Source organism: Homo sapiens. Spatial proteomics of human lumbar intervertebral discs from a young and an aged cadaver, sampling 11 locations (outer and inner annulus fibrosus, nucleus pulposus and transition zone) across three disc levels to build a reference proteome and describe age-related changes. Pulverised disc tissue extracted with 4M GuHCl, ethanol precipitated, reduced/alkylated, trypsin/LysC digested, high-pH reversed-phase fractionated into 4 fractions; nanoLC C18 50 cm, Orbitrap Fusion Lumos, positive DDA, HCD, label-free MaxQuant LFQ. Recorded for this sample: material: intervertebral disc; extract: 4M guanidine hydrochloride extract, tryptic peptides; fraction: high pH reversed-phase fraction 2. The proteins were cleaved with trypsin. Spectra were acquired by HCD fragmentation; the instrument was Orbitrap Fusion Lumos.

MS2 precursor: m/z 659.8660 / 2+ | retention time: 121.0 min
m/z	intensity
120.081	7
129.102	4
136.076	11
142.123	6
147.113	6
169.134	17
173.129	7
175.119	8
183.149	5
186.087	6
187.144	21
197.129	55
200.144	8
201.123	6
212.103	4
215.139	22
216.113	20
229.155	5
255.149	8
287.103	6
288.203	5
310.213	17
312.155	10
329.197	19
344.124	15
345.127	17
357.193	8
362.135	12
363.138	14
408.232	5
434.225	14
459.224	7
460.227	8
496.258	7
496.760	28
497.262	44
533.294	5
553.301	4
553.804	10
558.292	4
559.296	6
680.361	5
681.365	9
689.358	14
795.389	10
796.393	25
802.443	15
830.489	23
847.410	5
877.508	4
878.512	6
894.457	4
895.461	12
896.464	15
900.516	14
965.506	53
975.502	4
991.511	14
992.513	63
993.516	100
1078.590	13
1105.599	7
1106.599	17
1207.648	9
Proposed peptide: ITLPVDFVTADK [secure, 99%]
Mods: none; Formula: C61H99N13O19; Monoisotopic mass: 1317.7180 Da; Bonds covered: 8 of 11; From protein: Phosphoglycerate kinase 1 (PGK1, P00558); Residues: 280-291; Neutral mass: 1317.717 Da
Peak assignments: 147.113 (y1), 434.225 (y4), 533.294 (y5), 680.361 (y6), 795.389 (y7), 894.457 (y8), 991.511 (y9), 496.258 (y9^2+), 215.139 (b2), 129.102 (y1-H2O), 197.129 (b2-H2O), 310.213 (b3-H2O), 187.144 (a2), 312.155 (internal-PVD), 459.224 (internal-PVDF), 558.292 (internal-PVDFV), 120.081 (immonium F)